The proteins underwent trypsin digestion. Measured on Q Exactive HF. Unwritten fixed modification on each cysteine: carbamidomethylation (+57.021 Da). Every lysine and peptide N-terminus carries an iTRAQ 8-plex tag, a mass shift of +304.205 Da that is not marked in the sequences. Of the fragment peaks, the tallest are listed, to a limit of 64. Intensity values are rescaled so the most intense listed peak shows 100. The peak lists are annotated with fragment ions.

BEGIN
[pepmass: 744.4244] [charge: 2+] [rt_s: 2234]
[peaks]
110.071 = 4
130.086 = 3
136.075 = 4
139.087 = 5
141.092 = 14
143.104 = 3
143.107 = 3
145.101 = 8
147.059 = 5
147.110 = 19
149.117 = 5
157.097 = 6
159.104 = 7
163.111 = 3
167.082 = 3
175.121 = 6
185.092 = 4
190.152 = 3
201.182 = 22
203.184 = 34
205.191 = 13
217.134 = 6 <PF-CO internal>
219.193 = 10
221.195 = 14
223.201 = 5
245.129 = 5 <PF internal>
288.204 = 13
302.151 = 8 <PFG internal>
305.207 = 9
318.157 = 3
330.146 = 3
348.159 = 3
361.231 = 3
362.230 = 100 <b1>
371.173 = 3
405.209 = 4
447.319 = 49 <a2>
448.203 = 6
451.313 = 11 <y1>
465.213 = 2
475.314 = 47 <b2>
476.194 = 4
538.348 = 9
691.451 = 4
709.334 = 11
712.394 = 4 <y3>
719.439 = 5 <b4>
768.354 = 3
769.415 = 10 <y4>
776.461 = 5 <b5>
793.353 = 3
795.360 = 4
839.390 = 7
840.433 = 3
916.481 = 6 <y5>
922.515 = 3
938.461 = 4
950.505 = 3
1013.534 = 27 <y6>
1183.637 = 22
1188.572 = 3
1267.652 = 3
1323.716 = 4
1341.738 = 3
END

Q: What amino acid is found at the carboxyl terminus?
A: The residue is lysine (K).

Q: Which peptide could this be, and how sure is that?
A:
1) GLPFGCTK (0.99)